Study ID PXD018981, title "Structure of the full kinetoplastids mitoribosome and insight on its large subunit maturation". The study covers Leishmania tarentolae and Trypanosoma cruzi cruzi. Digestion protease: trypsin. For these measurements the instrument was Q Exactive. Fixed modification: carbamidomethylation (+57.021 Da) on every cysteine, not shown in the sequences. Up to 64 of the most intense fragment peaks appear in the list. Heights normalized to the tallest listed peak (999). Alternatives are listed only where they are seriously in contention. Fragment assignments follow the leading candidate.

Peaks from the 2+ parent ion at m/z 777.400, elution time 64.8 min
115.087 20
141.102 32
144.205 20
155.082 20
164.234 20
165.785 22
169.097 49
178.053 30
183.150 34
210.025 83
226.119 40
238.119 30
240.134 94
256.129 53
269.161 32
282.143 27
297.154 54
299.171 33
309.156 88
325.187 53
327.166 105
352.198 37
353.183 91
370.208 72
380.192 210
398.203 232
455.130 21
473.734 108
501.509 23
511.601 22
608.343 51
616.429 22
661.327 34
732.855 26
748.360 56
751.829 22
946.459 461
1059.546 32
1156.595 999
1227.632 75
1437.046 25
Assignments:
141.102: int. PA-CO
155.082: int. GP
169.097: int. PA
226.119: int. GPA
238.119: b3-H2O
240.134: int. PAA
256.129: b3
297.154: int. GPAA
299.171: a4
309.156: b4-H2O
327.166: b4
370.208: a5
380.192: b5-H2O
398.203: b5
473.734: y10++
608.343: b7
661.327: y7
748.360: y8
946.459: y10
1059.546: y11
1156.595: y12
1227.632: y13
Proposed peptide: TGPAAPIPTSPSTSGGR
Assignment confidence: 0.90
Modified residues: none; Calculated mass: 1552.7845 Da; Matched intensity: 82%; Backbone bonds with an ion: 7 of 16; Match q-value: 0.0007; Measured neutral mass: 1552.785 Da; Order taken from the database: T1-P3, P8-T9, P11-R17